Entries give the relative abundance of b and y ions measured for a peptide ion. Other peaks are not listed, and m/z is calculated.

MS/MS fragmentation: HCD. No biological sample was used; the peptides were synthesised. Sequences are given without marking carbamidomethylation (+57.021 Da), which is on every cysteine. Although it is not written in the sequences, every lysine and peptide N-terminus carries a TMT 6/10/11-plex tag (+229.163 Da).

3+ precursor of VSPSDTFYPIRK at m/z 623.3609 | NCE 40
266.692	3	y2^2+
329.239	61	b1
371.760	15	y4^2+
376.276	50	y1
416.271	55	b2
453.292	10	y5^2+
526.826	8	y6^2+
532.377	4	y2
577.350	95	y7^2+
600.355	11	b4
634.864	5	y8^2+
645.461	3	y3
678.380	6	y9^2+
715.382	100	b5
726.906	53	y10^2+
742.514	31	y4
746.904	7	b11^2+
770.422	67	y11^2+
816.430	54	b6
905.577	14	y5
963.498	30	b7
1052.645	9	y6
1126.562	12	b8
1153.693	13	y7
1223.615	1	b9
1268.720	6	y8
1336.699	3	b10
1355.752	11	y9
1452.805	10	y10
1539.837	7	y11

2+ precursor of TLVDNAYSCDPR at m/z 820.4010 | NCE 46
175.119	64	y1
272.172	100	y2
331.218	27	b1
444.302	16	b2
543.370	6	b3
658.397	17	b4
772.440	8	b5
843.477	3	b6

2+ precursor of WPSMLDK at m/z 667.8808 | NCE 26
376.276	47	y1
416.250	100	b1
460.260	5	y6^2+
491.303	4	y2
600.334	1	b3
604.387	4	y3
731.375	2	b4
735.427	1	y4
822.459	1	y5
844.459	1	b5
919.512	32	y6
959.486	7	b6